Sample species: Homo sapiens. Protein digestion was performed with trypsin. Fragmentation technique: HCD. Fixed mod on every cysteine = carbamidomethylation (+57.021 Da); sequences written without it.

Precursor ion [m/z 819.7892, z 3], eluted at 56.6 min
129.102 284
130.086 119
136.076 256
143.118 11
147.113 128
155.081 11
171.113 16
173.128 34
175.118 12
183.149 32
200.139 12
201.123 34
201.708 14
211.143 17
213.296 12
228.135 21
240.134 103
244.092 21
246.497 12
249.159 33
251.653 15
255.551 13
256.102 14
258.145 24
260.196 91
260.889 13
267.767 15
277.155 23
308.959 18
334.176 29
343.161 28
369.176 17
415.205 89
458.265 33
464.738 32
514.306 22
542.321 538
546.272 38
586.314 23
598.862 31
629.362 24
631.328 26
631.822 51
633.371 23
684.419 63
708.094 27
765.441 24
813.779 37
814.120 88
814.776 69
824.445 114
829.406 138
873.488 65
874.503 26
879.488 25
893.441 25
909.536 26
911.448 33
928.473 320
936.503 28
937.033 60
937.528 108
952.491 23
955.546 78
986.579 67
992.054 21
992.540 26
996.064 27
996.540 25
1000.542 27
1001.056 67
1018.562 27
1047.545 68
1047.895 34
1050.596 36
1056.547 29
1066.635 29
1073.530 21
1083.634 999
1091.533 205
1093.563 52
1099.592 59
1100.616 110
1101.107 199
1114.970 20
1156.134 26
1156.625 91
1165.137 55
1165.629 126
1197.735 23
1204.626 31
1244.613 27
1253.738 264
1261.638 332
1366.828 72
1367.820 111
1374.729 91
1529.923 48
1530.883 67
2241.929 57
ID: KETVQNEVYLGLPIFRFYIK
Confidence: 99%
Lower-ranked matches: -
PTMs: none | Elemental formula: C118H181N27O30 | Matched intensity: 77% | Taxon: Homo sapiens | Observed mass: 2456.346 Da | Order not fixed by the main ion series: T3-V4, F15-Y18
Peak assignments:
ion	m/z
y8+	1083.634
y8++	542.321
b11+	1261.638
b8+	928.473
y1-H2O+	129.102
y10+	1253.738
imm(Y)	136.076
b9+	1091.533
b7+	829.406
y1+	147.113
y19++ iso1	1165.629
y1-NH3+	130.086
internal PIFRFY	824.445
y11+ iso1	1367.820
y18++	1100.616
b2-H2O+	240.134
y2+	260.196
b12+	1374.729
y19-NH3++	1156.625
b7++	415.205
precursor-NH3+++	814.120
y11+	1366.828
y7+	986.579
y6+	873.488
b18++	1099.592
y19++	1165.137
b9++	546.272
precursor-H2O+++	813.779
internal TV-CO	173.128
internal TV	201.123
b8-NH3+	911.448
b4+	458.265
b8++	464.738
internal LP-CO	183.149
y9++	598.862
b10+	1204.626
internal YLG	334.176
internal NEV	343.161
y16++	1000.542
b11-NH3+	1244.613
b11++	631.328
b19++	1156.134
y14++	879.488
y12++	765.441
b2+	258.145
y4-NH3++	277.155
b5+	586.314
internal VQ	228.135
y16-NH3++	992.054
internal NE	244.092
b9-H2O+	1073.530
internal LP	211.143
internal LG	171.113
internal VQ-CO	200.139
internal LG-CO	143.118